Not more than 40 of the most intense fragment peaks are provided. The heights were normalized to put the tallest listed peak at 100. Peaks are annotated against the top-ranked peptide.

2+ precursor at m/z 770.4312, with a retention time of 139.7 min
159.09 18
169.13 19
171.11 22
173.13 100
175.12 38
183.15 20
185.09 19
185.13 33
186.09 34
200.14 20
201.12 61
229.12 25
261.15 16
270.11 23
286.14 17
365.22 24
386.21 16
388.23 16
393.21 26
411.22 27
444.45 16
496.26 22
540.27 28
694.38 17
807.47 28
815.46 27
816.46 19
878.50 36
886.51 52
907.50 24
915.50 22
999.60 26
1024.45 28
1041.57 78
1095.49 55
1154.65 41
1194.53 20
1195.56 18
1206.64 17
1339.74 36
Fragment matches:
173.13: a2
175.12: y1
201.12: b2
386.21: b4
694.38: y6
807.47: y7
878.50: y8
1041.57: y9
1154.65: y10
1339.74: y12
Assignment: TVGQIYALLFTASR
Confidence: 0.99
Mods: none | Theoretical neutral mass: 1538.8457 Da | Bonds covered: 7 of 13 | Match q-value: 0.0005 | Protein match: HTH marR-type domain-containing protein (Rmet_5231, Q1LCN6) | Species: Cupriavidus metallidurans | Order not shown by the fragments: T1-V2, G3-Q4, L9-S13

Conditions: The biological material was derived from Cupriavidus metallidurans CH34. The sample: medium: Tris-buffered mineral salt medium with sodium gluconate. The peptides result from digestion with trypsin. Note that the data were acquired on Orbitrap Exploris 480 with HCD fragmentation.